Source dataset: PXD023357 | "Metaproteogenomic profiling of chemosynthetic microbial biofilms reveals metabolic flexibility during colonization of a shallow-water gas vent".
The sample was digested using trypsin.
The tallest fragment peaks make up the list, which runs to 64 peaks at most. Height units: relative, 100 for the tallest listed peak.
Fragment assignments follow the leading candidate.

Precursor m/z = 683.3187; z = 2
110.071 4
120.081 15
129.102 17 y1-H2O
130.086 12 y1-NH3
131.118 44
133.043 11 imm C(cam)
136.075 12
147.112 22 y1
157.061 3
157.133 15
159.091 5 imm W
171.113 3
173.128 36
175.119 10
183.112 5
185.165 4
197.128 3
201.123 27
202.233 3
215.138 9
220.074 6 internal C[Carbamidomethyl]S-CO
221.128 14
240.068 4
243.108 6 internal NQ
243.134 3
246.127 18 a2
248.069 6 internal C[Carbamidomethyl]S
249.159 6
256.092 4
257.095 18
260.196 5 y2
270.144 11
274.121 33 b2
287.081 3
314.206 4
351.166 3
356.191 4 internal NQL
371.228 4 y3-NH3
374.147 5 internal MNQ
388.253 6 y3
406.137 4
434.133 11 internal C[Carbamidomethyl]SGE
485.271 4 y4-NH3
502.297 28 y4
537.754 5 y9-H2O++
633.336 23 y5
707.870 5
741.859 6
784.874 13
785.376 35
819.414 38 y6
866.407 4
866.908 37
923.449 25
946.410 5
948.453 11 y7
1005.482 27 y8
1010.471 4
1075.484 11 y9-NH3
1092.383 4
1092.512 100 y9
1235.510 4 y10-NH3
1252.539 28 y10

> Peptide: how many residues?
11 residues long.

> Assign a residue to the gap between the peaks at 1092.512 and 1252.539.
The gap amounts to 160.027; the matching residue is cysteine (C) with carbamidomethylation at residue mass 160.031.

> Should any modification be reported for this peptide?
Reportable modification: yes; carbamidomethylation on C2.

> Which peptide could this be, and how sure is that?
IC[Carbamidomethyl]SGEWMNQLK - high, 99%

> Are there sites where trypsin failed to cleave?
None present.

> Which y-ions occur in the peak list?
y1, y2, y3, y4, y5, y6, y7, y8, y9 and y10.

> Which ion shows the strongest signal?
Peak at m/z 1092.512, assigned y9: the last 9 residues (SGEWMNQLK), charge 1+.

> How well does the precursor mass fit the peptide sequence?
The calculated m/z comes out at 683.3181, for an error of +0.8 ppm.